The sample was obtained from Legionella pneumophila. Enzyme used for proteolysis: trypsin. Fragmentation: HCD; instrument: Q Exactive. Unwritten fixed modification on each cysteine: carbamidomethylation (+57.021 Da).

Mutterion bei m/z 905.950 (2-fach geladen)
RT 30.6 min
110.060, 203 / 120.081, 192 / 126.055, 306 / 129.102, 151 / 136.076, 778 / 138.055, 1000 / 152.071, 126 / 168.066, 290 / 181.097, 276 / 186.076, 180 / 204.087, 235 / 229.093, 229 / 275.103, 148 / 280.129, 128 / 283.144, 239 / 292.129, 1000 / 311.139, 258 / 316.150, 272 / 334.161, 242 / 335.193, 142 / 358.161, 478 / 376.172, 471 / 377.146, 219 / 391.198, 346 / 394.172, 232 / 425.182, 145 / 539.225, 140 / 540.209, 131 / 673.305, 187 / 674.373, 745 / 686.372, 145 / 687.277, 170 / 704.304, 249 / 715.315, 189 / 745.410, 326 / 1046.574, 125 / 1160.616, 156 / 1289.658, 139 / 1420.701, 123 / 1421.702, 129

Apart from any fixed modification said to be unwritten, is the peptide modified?
None to report.

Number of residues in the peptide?
It has 16 residues.

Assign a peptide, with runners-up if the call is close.
YQVMENSTLAPELSTK
Chance of being right: 0.99

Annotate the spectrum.
129.10: y1-H2O, 136.08: imm Y, 275.10: b2-NH3, 292.13: b2, 335.19: y3, 391.20: b3, 674.37: y6, 745.41: y7, 1046.57: y10, 1160.62: y11, 1289.66: y12, 1420.70: y13, 1421.70: y13 iso1

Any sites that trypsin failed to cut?
There are none.

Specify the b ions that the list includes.
b2 and b3.